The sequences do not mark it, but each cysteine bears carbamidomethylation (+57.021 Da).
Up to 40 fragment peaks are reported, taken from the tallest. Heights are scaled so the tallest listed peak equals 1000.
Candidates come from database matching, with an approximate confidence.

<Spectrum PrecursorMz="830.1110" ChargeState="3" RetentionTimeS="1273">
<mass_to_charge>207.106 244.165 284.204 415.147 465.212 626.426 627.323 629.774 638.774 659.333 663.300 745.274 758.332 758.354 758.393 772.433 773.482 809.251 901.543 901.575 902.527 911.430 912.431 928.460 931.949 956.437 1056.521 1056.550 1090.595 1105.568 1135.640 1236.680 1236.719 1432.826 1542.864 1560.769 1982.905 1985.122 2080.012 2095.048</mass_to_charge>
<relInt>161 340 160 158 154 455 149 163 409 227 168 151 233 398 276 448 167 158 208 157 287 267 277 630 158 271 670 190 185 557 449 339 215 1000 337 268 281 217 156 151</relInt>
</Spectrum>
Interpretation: FFYSNVAVQPVTSFQFLVAVPK
Reliability: highly likely, 90%
Chemical formula: C122H178N26O30; Monoisotopic mass: 2487.3202 Da; Share of listed intensity explained: 51%; Backbone bonds with an ion: 9 of 21; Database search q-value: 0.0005; Precursor neutral mass: 2487.311 Da; Order not shown by the fragments: F1-V6, A7-V8, P10-V11, S13-F14, L17-V20, P21-K22
Fragment annotation: 244.165 = y2; 626.426 = y6; 758.354 = b6; 772.433 = y14-NH3^2; 773.482 = y7; 901.543 = y8; 911.430 = b8-NH3; 912.431 = b8-NH3 isotope; 928.460 = b8; 1056.521 = b9; 1135.640 = y10; 1236.680 = y11; 1432.826 = y13; 1542.864 = y14-H2O

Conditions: Protein digestion was performed with trypsin. Tandem mass spectra were obtained on autoflex by means of CID fragmentation.